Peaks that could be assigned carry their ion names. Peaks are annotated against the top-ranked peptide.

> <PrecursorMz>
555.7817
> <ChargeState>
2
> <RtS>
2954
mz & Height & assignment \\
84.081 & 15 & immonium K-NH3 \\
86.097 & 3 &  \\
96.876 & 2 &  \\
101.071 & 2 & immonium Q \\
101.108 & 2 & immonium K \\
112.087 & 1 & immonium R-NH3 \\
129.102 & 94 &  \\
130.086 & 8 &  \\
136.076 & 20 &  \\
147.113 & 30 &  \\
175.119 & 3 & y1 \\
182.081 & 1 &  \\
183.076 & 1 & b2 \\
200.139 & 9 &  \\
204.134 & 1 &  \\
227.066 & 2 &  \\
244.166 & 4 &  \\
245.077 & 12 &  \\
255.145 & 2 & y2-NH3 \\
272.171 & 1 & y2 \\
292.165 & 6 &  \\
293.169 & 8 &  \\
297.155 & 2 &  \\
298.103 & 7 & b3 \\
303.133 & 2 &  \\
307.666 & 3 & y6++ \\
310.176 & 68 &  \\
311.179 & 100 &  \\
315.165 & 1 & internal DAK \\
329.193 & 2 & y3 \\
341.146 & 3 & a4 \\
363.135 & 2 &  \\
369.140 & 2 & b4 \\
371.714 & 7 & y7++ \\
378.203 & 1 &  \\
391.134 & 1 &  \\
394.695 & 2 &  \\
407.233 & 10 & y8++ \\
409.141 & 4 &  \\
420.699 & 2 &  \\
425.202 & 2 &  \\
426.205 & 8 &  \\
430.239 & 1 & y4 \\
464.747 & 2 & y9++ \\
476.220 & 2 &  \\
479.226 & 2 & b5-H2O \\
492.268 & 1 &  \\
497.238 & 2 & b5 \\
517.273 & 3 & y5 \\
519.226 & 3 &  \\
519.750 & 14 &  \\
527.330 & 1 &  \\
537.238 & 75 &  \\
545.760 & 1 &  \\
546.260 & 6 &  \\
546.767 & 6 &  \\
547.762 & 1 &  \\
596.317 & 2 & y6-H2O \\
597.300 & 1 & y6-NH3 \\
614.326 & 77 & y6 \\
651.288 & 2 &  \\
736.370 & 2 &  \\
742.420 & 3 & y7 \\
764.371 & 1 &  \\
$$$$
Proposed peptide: (-17.03)-QADAKPSTGPR - very strong, 99%
PTMs: cyclisation to pyroglutamate on the N-terminus
Bond coverage: 9 of 10
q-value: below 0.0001
Order not shown by the fragments: Q1-A2

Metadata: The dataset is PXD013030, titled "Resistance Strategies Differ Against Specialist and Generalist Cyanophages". Recorded for this sample: organism: Synechococcus; treatment: cyanophage infection. Digestion protease: trypsin. Spectra were recorded on Q Exactive using HCD fragmentation.